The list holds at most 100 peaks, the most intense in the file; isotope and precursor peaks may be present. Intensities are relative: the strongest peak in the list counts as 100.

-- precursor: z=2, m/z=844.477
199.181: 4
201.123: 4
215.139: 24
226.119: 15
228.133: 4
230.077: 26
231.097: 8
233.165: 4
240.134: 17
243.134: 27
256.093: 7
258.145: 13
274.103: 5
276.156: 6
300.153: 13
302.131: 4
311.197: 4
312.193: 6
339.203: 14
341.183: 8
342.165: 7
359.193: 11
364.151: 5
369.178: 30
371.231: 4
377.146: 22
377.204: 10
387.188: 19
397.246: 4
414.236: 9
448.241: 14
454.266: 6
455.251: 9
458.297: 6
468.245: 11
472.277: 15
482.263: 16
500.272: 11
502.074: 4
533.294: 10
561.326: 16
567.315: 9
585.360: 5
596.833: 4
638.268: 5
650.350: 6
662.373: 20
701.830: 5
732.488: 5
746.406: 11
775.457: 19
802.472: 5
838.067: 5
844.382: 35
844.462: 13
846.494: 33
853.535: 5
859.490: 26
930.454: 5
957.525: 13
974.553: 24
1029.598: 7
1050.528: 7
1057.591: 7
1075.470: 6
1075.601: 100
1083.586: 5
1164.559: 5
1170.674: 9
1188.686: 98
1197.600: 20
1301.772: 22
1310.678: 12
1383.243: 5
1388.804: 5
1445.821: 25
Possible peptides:
1. LEGSILTQALTLATEK (99%)
Modified residues: none
Molecular formula: C74H130N18O26
Theoretical neutral mass: 1686.9404 Da
Share of listed intensity explained: 61%
Bond coverage: 13 of 15
Source protein: U3 small nucleolar RNA-associated protein 10 (UTP10, P42945)
Protein positions: 1324-1339
Measured neutral mass: 1686.939 Da
Fragment assignments: y10 at 1075.601; y11 at 1188.686; y8 at 846.494; b4-H2O at 369.178; b2 at 243.134; y14 at 1445.821; y9 at 974.553; a2 at 215.139; y12 at 1301.772; y6 at 662.373; y7 at 775.457; b4 at 387.188; b5-H2O at 482.263; y5 at 561.326; a5 at 472.277; y4 at 448.241; y2-H2O at 258.145; b3 at 300.153; y9-NH3 at 957.525; b5 at 500.272; y3-H2O at 359.193; y3 at 377.204; y11-H2O at 1170.674; int. LTQA at 414.236; int. TE at 231.097; y10-H2O at 1057.591; int. EGS-H2O at 256.093; y2 at 276.156; int. EGS at 274.103; y13 at 1388.804; int. SI at 201.123; int. GSIL at 371.231

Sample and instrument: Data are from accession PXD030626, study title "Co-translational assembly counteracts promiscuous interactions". Source species: Saccharomyces cerevisiae. Protease: trypsin. Tandem mass spectra were obtained on Orbitrap Fusion Lumos. Fragments with a clear isotope pattern were recalculated as singly charged ions.